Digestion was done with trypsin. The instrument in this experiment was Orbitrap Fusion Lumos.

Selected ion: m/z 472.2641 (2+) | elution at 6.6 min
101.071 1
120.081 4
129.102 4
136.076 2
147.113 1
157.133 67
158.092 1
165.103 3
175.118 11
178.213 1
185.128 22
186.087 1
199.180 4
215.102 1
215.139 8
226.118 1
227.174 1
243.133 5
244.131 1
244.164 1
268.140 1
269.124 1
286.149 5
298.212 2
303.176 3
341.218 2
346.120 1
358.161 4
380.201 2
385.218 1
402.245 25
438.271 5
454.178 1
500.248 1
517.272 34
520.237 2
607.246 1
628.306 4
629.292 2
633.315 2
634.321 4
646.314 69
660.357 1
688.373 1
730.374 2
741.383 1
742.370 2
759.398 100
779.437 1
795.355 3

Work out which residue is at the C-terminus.
Arginine (R)

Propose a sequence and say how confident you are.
{"AIIEDVQR": 0.99}

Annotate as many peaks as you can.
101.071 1 imm. Q
120.081 4 unknown
129.102 4 unknown
136.076 2 unknown
147.113 1 unknown
157.133 67 a(2)
158.092 1 y(1)-NH3
165.103 3 unknown
175.118 11 y(1)
178.213 1 unknown
185.128 22 b(2)
186.087 1 unknown
199.180 4 internal-II-CO
215.102 1 internal-DV
215.139 8 internal-IE-CO
226.118 1 unknown
227.174 1 internal-II
243.133 5 internal-IE
244.131 1 unknown
244.164 1 unknown
268.140 1 unknown
269.124 1 unknown
286.149 5 y(2)-NH3
298.212 2 b(3)
303.176 3 y(2)
341.218 2 unknown
346.120 1 unknown
358.161 4 internal-IED
380.201 2 y(6) 2+
385.218 1 y(3)-NH3
402.245 25 y(3)
438.271 5 unknown
454.178 1 unknown
500.248 1 y(4)-NH3
517.272 34 y(4)
520.237 2 unknown
607.246 1 unknown
628.306 4 y(5)-H2O
629.292 2 y(5)-NH3
633.315 2 unknown
634.321 4 unknown
646.314 69 y(5)
660.357 1 unknown
688.373 1 unknown
730.374 2 unknown
741.383 1 y(6)-H2O
742.370 2 y(6)-NH3
759.398 100 y(6)
779.437 1 unknown
795.355 3 unknown

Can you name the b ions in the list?
b2 and b3.

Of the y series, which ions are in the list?
y1, y2, y3, y4, y5 and y6.

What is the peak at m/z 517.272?
m/z 517.272 is assigned as y(4), that is, the last 4 residues (DVQR), charge 1+.

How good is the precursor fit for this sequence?
The calculated value is m/z 472.2640, and the resulting error is +0.2 ppm.